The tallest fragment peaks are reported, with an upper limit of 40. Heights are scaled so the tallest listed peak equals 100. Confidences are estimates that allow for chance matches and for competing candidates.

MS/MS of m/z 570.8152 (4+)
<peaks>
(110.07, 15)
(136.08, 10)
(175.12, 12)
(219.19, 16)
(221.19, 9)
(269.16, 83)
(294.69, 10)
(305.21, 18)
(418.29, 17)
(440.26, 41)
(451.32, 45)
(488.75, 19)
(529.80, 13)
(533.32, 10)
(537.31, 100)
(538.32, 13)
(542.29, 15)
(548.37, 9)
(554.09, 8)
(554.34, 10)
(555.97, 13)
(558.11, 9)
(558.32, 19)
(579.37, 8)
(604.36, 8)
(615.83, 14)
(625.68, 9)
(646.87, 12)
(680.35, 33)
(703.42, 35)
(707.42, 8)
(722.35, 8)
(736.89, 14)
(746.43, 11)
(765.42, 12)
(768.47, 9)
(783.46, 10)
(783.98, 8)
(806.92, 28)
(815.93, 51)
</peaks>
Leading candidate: DNHNLGK[+304.2054]FELTGIPPAPR (confidence 0.99)
Formula: C95[13C]7H162N29[15N]O29 | Share of listed intensity explained: 52% | Bonds covered: 9 of 17 | Organism: Phaeodactylum tricornutum | Measured neutral mass: 2279.232 Da | Order taken from the database: D1-K7, P15-P17
Assignments: 537.31 (y5); 269.16 (y5^2+); 815.93 (b12^2+); 440.26 (y4); 680.35 (b9^2+); 806.92 (b12-H2O^2+); 542.29 (b7^2+); 110.07 (imm H); 736.89 (b10^2+); 615.83 (b8^2+); 175.12 (y1); 707.42 (y7)

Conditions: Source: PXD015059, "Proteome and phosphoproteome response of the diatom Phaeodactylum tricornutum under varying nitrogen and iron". Organism(s): Phaeodactylum tricornutum. Recorded for this sample: material: cells. The proteins had been digested by trypsin. Acquired on LTQ Orbitrap Velos.